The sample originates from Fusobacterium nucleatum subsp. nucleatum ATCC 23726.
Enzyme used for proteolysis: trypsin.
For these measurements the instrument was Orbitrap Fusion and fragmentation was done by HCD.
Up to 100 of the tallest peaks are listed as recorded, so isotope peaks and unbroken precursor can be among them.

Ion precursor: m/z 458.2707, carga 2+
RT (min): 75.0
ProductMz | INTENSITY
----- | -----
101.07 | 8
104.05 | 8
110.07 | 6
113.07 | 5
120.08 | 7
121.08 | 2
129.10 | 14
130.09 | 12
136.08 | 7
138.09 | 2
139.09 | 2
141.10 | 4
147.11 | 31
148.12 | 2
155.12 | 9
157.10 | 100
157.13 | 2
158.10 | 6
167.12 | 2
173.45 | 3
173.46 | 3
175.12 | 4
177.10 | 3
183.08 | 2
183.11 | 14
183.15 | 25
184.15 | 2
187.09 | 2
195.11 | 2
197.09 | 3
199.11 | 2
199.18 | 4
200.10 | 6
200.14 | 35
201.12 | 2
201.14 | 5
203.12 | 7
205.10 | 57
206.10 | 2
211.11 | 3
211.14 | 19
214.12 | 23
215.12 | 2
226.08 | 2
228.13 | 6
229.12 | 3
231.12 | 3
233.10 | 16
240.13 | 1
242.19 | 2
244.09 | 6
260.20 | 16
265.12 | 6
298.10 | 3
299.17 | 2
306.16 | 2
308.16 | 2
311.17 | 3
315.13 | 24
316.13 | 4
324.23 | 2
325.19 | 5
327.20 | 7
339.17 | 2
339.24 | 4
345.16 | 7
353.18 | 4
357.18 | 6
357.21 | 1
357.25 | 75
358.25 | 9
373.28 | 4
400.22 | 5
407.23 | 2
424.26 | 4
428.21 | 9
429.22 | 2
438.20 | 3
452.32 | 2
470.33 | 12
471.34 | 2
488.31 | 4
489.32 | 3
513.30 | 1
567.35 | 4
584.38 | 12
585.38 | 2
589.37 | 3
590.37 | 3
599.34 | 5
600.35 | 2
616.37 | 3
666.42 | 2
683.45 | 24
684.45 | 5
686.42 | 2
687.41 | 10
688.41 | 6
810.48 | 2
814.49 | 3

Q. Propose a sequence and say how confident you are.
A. TMVNLPIK 0.99

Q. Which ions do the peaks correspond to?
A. {"104.05": "M immonium", "129.10": "y1-H2O", "130.09": "y1-NH3", "147.11": "y1", "148.12": "y1 isotope", "205.10": "a2", "206.10": "a2 isotope", "233.10": "b2", "242.19": "y2-H2O", "260.20": "y2", "324.23": "internal-LPI", "325.19": "internal-NLP", "327.20": "internal-VNL", "339.24": "y3-H2O", "345.16": "internal-MVN", "357.25": "y3", "358.25": "y3 isotope", "424.26": "internal-VNLP", "452.32": "y4-H2O", "470.33": "y4", "471.34": "y4 isotope", "567.35": "y5-NH3", "584.38": "y5", "585.38": "y5 isotope", "666.42": "y6-NH3", "683.45": "y6", "684.45": "y6 isotope", "814.49": "y7"}

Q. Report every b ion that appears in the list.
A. b2.

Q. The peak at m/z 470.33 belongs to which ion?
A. m/z 470.33 is identified as y4, representing the last 4 residues (LPIK), charge 1+.

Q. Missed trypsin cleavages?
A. None were missed.